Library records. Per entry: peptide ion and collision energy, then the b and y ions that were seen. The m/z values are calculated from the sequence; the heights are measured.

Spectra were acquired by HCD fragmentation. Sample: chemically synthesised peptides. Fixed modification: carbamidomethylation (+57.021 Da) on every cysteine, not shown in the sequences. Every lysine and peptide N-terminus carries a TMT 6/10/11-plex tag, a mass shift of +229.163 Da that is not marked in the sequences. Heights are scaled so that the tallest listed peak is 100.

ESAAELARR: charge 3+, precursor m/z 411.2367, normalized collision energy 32
<peaks>
[175.119]=57 y1;
[201.632]=3 y3++;
[258.174]=64 y4++;
[322.696]=6 y5++;
[331.220]=7 y2;
[358.214]=6 y6++;
[393.733]=5 y7++;
[402.257]=17 y3;
[437.249]=35 y8++;
[446.245]=43 b2;
[515.341]=10 y4;
[517.282]=100 b3;
[529.296]=28 b8++;
[588.319]=86 b4;
[644.384]=8 y5;
[715.421]=4 y6;
[717.362]=90 b5;
[786.458]=2 y7;
[830.446]=8 b6;
[873.490]=6 y8;
[901.483]=7 b7
</peaks>

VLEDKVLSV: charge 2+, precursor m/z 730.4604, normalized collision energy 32
<peaks>
[205.118]=2 y2;
[329.239]=42 b1;
[442.323]=16 b2;
[522.329]=27 b5++;
[571.365]=22 b3;
[571.863]=67 b6++;
[628.405]=100 b7++;
[671.921]=52 b8++;
[686.392]=45 b4;
[774.529]=36 y5;
[889.556]=11 y6;
[1018.598]=10 y7;
[1131.682]=23 y8
</peaks>

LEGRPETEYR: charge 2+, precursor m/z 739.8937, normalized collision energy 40
<peaks>
[175.119]=54 y1;
[338.182]=100 y2;
[343.254]=20 b1;
[391.740]=1 b5++;
[397.688]=1 y6++;
[456.261]=5 b6++;
[467.225]=4 y3;
[472.297]=27 b2;
[475.738]=1 y7++;
[504.249]=13 y8++;
[506.785]=2 b7++;
[529.318]=7 b3;
[568.273]=19 y4;
[568.770]=1 y9++;
[571.306]=11 b8++;
[652.838]=8 b9++;
[685.419]=14 b4;
[697.315]=2 y5;
[782.472]=1 b5;
[794.368]=34 y6;
[911.515]=7 b6;
[950.469]=1 y7;
[1007.490]=5 y8;
[1012.562]=2 b7;
[1136.533]=2 y9;
[1141.605]=22 b8
</peaks>

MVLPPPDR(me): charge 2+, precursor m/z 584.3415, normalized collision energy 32
<peaks>
[189.135]=76 y1;
[361.211]=34 b1;
[401.214]=2 y3;
[460.279]=46 b2;
[498.267]=5 y4;
[573.363]=100 b3;
[595.320]=57 y5;
[670.416]=5 b4;
[708.404]=16 y6;
[807.472]=15 y7;
[979.548]=10 b7
</peaks>

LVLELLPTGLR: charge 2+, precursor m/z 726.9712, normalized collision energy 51
<peaks>
[175.119]=56 y1;
[288.203]=9 y2;
[343.254]=100 b1;
[345.224]=9 y3;
[442.323]=75 b2;
[446.272]=2 y4;
[543.325]=19 y5;
[555.407]=56 b3;
[684.449]=93 b4;
[769.493]=9 y7;
[797.533]=14 b5;
[898.536]=4 y8;
[910.617]=1 b6;
[1011.620]=3 y9;
[1110.688]=2 y10
</peaks>

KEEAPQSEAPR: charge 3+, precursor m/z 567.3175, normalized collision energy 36
<peaks>
[175.119]=23 y1;
[272.172]=17 y2;
[294.218]=11 b1++;
[343.209]=56 y3;
[358.739]=26 b2++;
[392.701]=15 y7++;
[423.260]=88 b3++;
[458.779]=67 b4++;
[507.305]=6 b5++;
[559.283]=22 y5;
[571.335]=54 b6++;
[614.851]=28 b7++;
[679.372]=100 b8++;
[687.342]=13 y6;
[714.890]=52 b9++;
[763.417]=19 b10++;
[784.395]=56 y7;
[845.513]=4 b3;
[855.432]=31 y8;
[916.550]=14 b4;
[984.474]=18 y9;
[1113.517]=15 y10
</peaks>

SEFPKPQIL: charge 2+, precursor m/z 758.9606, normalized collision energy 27
<peaks>
[245.186]=2 y2;
[317.202]=7 b1;
[446.245]=29 b2;
[462.808]=1 y6++;
[470.297]=14 y4;
[524.316]=37 b5++;
[593.313]=24 b3;
[636.871]=43 b7++;
[693.413]=100 b8++;
[827.555]=3 y5;
[924.608]=29 y6;
[1047.624]=14 b5;
[1071.676]=14 y7;
[1200.719]=4 y8
</peaks>

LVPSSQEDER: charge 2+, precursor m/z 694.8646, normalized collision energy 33
<peaks>
[175.119]=20 y1;
[304.162]=100 y2;
[343.254]=49 b1;
[419.188]=6 y3;
[442.323]=66 b2;
[474.207]=2 y8++;
[523.741]=1 y9++;
[626.407]=4 b4;
[713.440]=4 b5;
[763.322]=1 y6;
[841.498]=2 b6;
[850.354]=1 y7;
[947.406]=36 y8;
[970.541]=4 b7;
[1046.475]=10 y9;
[1085.568]=22 b8;
[1214.610]=3 b9
</peaks>

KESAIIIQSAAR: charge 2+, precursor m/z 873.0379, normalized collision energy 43
<peaks>
[175.119]=76 y1;
[246.156]=14 y2;
[317.193]=8 y3;
[404.225]=15 y4;
[532.284]=11 y5;
[550.858]=100 b6++;
[587.428]=26 b1;
[607.400]=17 b7++;
[645.368]=22 y6;
[671.429]=12 b8++;
[716.471]=25 b2;
[758.452]=10 y7;
[803.503]=25 b3;
[871.536]=10 y8;
[874.540]=47 b4;
[942.573]=10 y9;
[987.624]=47 b5;
[1029.605]=26 y10;
[1100.708]=22 b6;
[1158.648]=8 y11
</peaks>

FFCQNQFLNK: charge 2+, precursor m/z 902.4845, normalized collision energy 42
<peaks>
[376.276]=47 y1;
[377.239]=100 b1;
[490.319]=50 y2;
[524.307]=47 b2;
[603.403]=28 y3;
[684.338]=37 b3;
[750.471]=19 y4;
[812.396]=25 b4;
[878.530]=4 y5;
[926.439]=27 b5;
[992.573]=10 y6;
[1054.498]=24 b6;
[1120.631]=4 y7;
[1201.566]=10 b7
</peaks>